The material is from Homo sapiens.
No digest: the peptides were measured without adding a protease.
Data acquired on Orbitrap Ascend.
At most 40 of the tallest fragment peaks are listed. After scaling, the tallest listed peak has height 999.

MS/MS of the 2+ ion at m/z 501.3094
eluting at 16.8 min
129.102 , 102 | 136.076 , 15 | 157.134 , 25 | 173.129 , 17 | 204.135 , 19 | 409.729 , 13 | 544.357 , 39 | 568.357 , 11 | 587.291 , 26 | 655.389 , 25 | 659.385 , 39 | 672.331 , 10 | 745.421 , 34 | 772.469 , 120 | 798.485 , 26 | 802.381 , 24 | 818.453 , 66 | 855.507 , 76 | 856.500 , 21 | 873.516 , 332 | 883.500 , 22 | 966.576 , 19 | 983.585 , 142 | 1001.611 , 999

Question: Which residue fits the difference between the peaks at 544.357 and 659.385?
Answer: With a residue mass of 115.027, aspartate (D) matches the gap of 115.028.

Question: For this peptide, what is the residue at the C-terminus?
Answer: That is lysine (K).

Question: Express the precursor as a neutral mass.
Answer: 1000.604 Da, where the mass equals 2 times (m/z − 1.00728).

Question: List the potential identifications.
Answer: KTIDRLAGK
Chance of being right: 99%
Runners-up: nothing close

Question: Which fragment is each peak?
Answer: y1-H2O (129.102), y2 (204.135), y5 (544.357), y6 (659.385), y7 (772.469), b7 (798.485), b8 (855.507), y8 (873.516), prec (1001.611)

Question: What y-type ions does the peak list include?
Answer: y2, y5, y6, y7 and y8.

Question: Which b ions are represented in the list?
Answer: b7 and b8.